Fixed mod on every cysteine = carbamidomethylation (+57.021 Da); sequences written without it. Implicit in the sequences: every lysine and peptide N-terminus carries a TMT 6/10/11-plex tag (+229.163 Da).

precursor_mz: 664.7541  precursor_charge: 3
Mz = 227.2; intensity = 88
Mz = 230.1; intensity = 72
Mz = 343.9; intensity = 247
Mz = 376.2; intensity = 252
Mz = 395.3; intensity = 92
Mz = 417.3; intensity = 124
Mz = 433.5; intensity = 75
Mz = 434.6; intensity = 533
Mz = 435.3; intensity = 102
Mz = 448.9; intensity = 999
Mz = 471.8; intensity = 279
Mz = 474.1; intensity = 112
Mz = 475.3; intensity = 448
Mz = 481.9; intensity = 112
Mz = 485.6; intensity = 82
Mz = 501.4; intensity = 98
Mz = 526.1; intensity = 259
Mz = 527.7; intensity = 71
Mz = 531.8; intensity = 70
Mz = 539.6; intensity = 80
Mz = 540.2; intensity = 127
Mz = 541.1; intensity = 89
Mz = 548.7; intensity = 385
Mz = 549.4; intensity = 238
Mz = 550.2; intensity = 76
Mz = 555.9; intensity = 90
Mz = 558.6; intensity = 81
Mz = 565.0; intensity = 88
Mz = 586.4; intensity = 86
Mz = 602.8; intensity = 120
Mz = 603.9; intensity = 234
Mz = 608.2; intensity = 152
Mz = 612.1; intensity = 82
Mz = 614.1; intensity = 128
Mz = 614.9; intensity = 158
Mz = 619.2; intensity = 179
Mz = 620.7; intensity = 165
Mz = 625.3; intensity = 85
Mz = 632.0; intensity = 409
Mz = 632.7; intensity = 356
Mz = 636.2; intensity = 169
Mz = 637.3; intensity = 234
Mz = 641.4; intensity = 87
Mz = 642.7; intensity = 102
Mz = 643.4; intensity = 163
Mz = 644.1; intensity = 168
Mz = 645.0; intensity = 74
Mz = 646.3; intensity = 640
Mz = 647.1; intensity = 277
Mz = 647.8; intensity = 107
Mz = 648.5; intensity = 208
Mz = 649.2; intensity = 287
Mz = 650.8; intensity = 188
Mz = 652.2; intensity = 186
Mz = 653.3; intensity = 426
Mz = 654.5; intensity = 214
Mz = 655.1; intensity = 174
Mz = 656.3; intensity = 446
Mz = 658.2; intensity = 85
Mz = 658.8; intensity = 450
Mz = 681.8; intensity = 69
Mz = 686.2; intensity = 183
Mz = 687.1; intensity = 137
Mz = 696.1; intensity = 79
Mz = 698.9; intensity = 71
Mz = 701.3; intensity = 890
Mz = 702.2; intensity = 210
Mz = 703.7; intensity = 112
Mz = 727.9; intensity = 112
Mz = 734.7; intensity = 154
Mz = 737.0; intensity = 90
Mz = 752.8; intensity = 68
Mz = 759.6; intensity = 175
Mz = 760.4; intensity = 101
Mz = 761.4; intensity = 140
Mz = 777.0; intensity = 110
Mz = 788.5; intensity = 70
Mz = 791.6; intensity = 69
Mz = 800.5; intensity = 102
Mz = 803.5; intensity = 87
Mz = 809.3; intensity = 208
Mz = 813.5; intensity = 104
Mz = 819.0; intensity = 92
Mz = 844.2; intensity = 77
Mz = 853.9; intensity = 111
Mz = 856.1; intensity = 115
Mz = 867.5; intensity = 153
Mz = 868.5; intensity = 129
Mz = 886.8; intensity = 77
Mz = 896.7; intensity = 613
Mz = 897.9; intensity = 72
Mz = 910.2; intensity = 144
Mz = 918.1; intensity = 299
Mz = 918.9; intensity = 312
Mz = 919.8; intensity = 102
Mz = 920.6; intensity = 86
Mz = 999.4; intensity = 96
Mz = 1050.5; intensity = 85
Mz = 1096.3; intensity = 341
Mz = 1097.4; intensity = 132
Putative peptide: KVPLPGPGSPEVK
Estimated probability: 99%
Cleavages seen: 8 of 12
Neutral mass: 1991.240 Da
Order not shown by the fragments: K1-V2, P3-L4, P7-G8, P10-E11
Peak annotations: [(343.9, "b2++"), (376.2, "y1+"), (448.9, "b4++"), (471.8, "y7++"), (475.3, "y2+"), (526.1, "b6++"), (548.7, "y9++"), (602.8, "b8++"), (646.3, "b9++"), (658.8, "p-H2O+++"), (701.3, "y4+"), (702.2, "y4+ 13C"), (759.6, "b11++"), (788.5, "y5+"), (896.7, "b4+"), (999.4, "y8+"), (1050.5, "b6+"), (1096.3, "y9+"), (1097.4, "y9+ 13C")]

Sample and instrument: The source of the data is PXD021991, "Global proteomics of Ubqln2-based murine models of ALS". Organisms in this study: Homo sapiens and Mus musculus. Conditions of this sample: material: hippocampus; tmt channels: Ubqln2 knockout and wild type littermates mixed; method: TMT10-plex SPS-MS3, Orbitrap Fusion; fraction: 5. The digestion used trypsin. Fragmentation method: CID. The fragment scans are low resolution (about ±0.5 m/z).